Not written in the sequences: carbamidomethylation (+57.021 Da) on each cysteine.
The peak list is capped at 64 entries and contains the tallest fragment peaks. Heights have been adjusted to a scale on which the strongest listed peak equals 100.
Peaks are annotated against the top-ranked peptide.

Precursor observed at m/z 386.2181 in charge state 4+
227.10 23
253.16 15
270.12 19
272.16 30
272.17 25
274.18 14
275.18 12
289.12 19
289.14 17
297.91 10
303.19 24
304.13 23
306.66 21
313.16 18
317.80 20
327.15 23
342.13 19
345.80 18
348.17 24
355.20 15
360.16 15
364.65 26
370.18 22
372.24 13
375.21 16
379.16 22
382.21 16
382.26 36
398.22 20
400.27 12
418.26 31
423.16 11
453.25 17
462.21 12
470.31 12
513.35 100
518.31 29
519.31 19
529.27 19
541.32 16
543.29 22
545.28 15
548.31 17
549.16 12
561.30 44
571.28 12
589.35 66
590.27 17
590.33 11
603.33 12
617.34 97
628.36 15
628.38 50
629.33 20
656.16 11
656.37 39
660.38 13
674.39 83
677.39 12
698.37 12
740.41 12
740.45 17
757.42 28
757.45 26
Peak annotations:
y4+ 513.35
b5+ 617.34
a5+ 589.35
y5+ 628.38
y3-H2O+ 382.26
y6+ 757.42
b4-NH3+ 529.27
int. PED 342.13
y3+ 400.27
b12++ 698.37
Peptide matches:
* FRIEAAPEDIRPK [almost certain]
Modified residues: none
Elemental formula: C69H112N20O20
Calculated monoisotopic mass: 1540.8362 Da
Precursor mass error: +4.6 ppm
Intensity explained: 29%
Cleavages seen: 6 of 12
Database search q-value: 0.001
Source protein: histidine kinase (CCNA_01239, A0A0H3C621)
Residues: 293-305
Precursor neutral mass: 1540.843 Da
Order not fixed by the main ion series: F1-A5, A6-P7, R11-P12

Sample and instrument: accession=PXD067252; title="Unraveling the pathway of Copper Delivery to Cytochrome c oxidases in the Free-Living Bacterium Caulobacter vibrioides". Species: Caulobacter vibrioides NA1000. The sample: strain: NA1000; material: whole cells. Enzymatic digestion was performed using trypsin. Which instrument? timsTOF Pro.